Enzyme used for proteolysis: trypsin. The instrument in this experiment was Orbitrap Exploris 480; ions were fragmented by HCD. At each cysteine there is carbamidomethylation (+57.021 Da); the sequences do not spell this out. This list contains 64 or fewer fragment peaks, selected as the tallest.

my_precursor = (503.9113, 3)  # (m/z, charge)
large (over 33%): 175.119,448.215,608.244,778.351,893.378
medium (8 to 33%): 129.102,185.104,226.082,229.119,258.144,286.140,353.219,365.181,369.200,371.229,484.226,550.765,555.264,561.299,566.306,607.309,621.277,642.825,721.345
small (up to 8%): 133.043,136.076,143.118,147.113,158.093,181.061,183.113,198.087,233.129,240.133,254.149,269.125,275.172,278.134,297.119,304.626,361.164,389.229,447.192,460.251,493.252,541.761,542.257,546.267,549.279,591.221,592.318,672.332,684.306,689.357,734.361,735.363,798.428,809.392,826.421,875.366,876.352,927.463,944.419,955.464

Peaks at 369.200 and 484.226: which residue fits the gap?
The separation is 115.026, consistent with aspartate (D) at residue mass 115.027.

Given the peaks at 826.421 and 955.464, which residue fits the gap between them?
The match is glutamate (E): gap 129.043, residue mass 129.043.

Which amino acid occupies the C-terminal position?
That is arginine (R).

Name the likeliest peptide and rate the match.
(pyro)-QNAIRPYEADGHR (near certain)

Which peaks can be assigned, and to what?
| m/z | ion |
|---|---|
| 136.076 | Y immonium |
| 158.093 | y1-NH3 |
| 175.119 | y1 |
| 185.104 | y3++ |
| 198.087 | a2 |
| 226.082 | b2 |
| 269.125 | a3 |
| 278.134 | y5++ |
| 297.119 | b3 |
| 369.200 | y3 |
| 484.226 | y4 |
| 541.761 | y9-H2O++ |
| 542.257 | y9-NH3++ |
| 546.267 | internal-RPYE |
| 549.279 | b5-NH3 |
| 550.765 | y9++ |
| 555.264 | y5 |
| 566.306 | b5 |
| 607.309 | y10++ |
| 642.825 | y11++ |
| 684.306 | y6 |
| 798.428 | a7 |
| 809.392 | b7-NH3 |
| 826.421 | b7 |
| 927.463 | a8 |
| 944.419 | y8 |
| 955.464 | b8 |

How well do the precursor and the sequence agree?
A theoretical m/z of 503.9113 puts the error at 0.0 ppm.

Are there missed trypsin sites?
Count: 0.

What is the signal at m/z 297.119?
The annotation at m/z 297.119 is b3, which stands for the first 3 residues (QNA), charge 1+.

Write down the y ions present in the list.
y1, y3, y4, y5, y6, y8, y9, y10 and y11.